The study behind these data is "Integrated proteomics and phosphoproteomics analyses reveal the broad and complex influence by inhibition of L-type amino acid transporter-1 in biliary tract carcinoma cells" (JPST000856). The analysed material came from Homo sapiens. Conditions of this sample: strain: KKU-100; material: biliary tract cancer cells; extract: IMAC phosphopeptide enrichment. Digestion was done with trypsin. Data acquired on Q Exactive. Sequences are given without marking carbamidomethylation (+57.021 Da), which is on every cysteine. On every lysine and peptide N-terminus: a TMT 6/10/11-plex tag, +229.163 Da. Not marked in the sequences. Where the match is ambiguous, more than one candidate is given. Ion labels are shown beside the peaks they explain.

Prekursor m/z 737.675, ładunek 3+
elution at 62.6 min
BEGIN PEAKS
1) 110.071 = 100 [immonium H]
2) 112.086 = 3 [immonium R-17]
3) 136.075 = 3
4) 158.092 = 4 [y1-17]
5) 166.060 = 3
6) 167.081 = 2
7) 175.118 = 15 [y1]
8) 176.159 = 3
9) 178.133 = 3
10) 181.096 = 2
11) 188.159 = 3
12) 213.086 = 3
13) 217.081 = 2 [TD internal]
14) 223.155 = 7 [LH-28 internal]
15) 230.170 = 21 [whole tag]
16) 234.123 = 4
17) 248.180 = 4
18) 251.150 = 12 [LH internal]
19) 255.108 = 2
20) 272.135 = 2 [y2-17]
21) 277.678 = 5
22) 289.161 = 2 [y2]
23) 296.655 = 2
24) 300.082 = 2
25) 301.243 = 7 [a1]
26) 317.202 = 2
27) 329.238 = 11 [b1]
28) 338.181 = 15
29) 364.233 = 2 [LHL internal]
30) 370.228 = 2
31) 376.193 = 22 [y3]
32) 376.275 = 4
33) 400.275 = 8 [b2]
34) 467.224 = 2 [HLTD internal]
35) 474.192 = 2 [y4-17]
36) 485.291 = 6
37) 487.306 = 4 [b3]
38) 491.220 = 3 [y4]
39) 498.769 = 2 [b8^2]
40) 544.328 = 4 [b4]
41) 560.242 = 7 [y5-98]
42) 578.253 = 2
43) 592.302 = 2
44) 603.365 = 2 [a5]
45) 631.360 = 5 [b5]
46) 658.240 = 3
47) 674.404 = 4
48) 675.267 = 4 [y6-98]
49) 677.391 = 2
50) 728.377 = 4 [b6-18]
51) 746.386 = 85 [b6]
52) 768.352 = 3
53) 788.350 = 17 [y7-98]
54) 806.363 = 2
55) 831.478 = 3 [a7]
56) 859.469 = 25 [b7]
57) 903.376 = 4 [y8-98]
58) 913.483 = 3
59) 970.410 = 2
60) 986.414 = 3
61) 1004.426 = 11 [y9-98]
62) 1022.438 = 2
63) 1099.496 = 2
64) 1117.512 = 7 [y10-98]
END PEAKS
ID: VASGSDLHLTDIDS[Phospho]DSNR - high
PTMs: phosphorylation on S14
Calculated mass: 2210.0055 Da
Explained intensity: 80%
Backbone bonds with an ion: 12 of 17
Protein match: Unconventional myosin-XVIIIa (MYO18A, Q92614)
Residues: 70-87
Stretches of unproven order: L9-S14